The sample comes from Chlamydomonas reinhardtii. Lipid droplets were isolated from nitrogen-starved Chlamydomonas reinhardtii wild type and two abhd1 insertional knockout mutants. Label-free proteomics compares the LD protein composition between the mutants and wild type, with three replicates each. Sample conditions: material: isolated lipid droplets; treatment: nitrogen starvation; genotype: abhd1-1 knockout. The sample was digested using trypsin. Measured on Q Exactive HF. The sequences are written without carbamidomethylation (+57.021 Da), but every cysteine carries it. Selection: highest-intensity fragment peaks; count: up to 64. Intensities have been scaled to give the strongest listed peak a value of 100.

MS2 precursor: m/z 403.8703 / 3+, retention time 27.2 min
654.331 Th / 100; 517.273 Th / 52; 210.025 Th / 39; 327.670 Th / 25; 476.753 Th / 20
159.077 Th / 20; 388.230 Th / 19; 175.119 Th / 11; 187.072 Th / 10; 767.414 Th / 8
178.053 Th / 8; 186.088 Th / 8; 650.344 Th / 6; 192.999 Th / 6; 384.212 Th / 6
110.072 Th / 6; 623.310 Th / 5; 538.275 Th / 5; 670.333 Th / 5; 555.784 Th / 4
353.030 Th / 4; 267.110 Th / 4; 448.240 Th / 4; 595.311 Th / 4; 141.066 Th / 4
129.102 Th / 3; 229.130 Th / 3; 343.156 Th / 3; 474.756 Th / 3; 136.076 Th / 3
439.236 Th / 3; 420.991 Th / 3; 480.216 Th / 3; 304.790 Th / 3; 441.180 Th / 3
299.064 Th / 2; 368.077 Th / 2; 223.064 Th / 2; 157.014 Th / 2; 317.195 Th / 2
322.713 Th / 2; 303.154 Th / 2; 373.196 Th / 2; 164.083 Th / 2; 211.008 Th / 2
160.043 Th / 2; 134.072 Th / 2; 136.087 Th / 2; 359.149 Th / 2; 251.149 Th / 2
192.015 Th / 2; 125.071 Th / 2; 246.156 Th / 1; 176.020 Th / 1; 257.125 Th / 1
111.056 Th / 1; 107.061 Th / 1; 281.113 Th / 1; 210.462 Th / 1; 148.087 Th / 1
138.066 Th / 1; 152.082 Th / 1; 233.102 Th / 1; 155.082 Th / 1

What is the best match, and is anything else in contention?
* DAAGGALHEAAAR: 99%

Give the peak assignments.
654.331 = y6 | 517.273 = y5 | 327.670 = y6^2 | 476.753 = y10^2 | 159.077 = a2 | 388.230 = y4 | 175.119 = y1 | 187.072 = b2 | 767.414 = y7 | 186.088 = internal AGG | 384.212 = y7^2 | 110.072 = imm(H) | 267.110 = internal HE | 448.240 = y9^2 | 229.130 = y2-17 | 439.236 = y9-18^2 | 317.195 = y3 | 251.149 = internal LH | 246.156 = y2 | 257.125 = internal AAGG

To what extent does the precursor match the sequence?
Theory gives m/z 403.8705; the error is then -0.6 ppm.

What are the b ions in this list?
b2.

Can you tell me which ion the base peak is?
The signal at m/z 654.331 is annotated y6: the last 6 residues (HEAAAR), charge 1+.

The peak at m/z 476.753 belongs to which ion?
What appears at m/z 476.753 is y10^2, namely the last 10 residues (GGALHEAAAR), charge 2+.